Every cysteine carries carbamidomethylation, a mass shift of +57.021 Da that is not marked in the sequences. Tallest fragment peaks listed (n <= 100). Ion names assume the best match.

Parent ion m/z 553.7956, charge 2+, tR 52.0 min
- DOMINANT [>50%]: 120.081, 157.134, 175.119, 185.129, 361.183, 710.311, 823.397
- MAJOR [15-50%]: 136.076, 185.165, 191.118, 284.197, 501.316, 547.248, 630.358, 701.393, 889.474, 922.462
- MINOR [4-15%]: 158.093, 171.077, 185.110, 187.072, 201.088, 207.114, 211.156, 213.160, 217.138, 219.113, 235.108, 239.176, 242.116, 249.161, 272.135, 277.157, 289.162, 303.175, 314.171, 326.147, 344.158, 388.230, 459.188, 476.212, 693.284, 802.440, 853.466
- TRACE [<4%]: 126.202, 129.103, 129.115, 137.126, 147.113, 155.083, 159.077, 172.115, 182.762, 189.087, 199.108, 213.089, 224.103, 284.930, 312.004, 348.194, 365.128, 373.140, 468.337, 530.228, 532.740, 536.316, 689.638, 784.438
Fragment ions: 175.119 -> y1+, 361.183 -> y3+, 476.212 -> y4+, 547.248 -> y5+, 710.311 -> y6+, 823.397 -> y7+, 922.462 -> y8+, 185.129 -> b2+, 284.197 -> b3+, 158.093 -> y1-NH3+, 344.158 -> y3-NH3+, 459.188 -> y4-NH3+, 693.284 -> y6-NH3+, 157.134 -> a2+, 159.077 -> int. AD-CO, 185.165 -> int. LV-CO, 187.072 -> int. AD, 207.114 -> int. YA-CO, 213.160 -> int. LV, 235.108 -> int. YA, 249.161 -> int. LY-CO, 277.157 -> int. LY, 348.194 -> int. LYA, 129.115 -> imm. R, 136.076 -> imm. Y
Potential peptides:
- ALVLYADGER: secure, 99%
Mods: none | Monoisotopic mass: 1105.5768 Da | Backbone bonds with an ion: 7 of 9 | From protein: Large ribosomal subunit protein uL2 (rplB, B4F1I7) | Organism: Proteus mirabilis | Precursor neutral mass: 1105.577 Da | Specificity: one end was not made by the enzyme | Stretches of unproven order: A1-L2, G8-E9

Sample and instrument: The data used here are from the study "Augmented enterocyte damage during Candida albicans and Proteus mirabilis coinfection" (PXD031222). Species listed for the study: Candida albicans and Proteus mirabilis HI4320. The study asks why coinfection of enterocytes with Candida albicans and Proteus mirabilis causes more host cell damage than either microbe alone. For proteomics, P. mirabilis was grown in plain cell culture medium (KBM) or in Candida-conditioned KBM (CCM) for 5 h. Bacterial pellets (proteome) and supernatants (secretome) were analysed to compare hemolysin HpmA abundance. Conditions of this sample: strain: HI4320; medium: KBM cell culture medium; treatment: none (unconditioned medium); time: 5 h. Cleaved with trypsin. Instrument used: Q Exactive HF.